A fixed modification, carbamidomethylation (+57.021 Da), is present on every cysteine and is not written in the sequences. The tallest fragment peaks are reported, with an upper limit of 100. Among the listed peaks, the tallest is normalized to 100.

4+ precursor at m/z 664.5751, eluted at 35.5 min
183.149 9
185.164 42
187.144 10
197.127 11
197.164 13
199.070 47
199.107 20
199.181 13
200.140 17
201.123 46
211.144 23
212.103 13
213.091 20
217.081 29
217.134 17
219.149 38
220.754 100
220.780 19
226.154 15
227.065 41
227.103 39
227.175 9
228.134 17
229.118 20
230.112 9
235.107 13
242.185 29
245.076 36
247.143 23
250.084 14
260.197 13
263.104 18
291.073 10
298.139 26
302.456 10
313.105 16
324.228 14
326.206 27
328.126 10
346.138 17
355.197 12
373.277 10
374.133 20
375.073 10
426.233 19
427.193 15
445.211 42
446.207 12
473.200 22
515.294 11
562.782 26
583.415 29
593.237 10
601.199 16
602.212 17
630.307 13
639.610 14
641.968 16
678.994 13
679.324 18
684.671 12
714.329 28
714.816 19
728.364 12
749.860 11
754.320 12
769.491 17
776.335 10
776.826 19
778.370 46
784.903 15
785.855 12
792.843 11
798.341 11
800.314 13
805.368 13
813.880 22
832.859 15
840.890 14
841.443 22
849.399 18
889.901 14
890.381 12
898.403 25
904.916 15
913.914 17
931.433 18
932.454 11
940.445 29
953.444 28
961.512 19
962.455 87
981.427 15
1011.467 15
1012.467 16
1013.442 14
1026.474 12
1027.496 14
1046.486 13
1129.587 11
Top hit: EDFVIKPEAAGASTDTSEWPLLLK plus a calcium ion in place of two protons (+37.947 Da), site not determined
Match probability: 90%
Protein: H/ACA ribonucleoprotein complex subunit CBF5 (CBF5, P33322)
Observed mass: 2654.271 Da
Ion assignments:
| m/z | ion |
|---|---|
| 187.14 | y3++ |
| 217.08 | a2 |
| 227.07 | b2-H2O |
| 242.19 | y2-H2O |
| 245.08 | b2 |
| 260.20 | y2 |
| 298.14 | int(PEA) |
| 324.23 | int(PLL) |
| 355.20 | int(KPE) |
| 373.28 | y3 |
| 374.13 | b3-H2O |
| 426.23 | int(KPEA) |
| 473.20 | b4-H2O |
| 562.78 | y9++ |
| 583.42 | y5 |
| 684.67 | y19+++ |
| 714.33 | y12++ |
| 749.86 | y13++ |
| 769.49 | y6 |
| 778.37 | y14++ |
| 805.37 | y15-NH3++ |
| 813.88 | y15++ |
| 840.89 | y16-NH3++ |
| 849.40 | y16++ |
| 904.92 | y17-H2O++ |
| 913.91 | y17++ |
| 953.44 | y18-H2O++ |
| 962.46 | y18++ |

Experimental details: Species of origin: Saccharomyces cerevisiae. Sample conditions: strain: BY4741; material: anti-HA immunoprecipitate of cell lysate; genotype: rub1 deletion expressing HA-tagged yeast Rub1; treatment: anti-HA immunoprecipitation; medium: YPD; extract: in-gel tryptic digest. The digest was prepared with trypsin. Acquired on Q Exactive HF with HCD.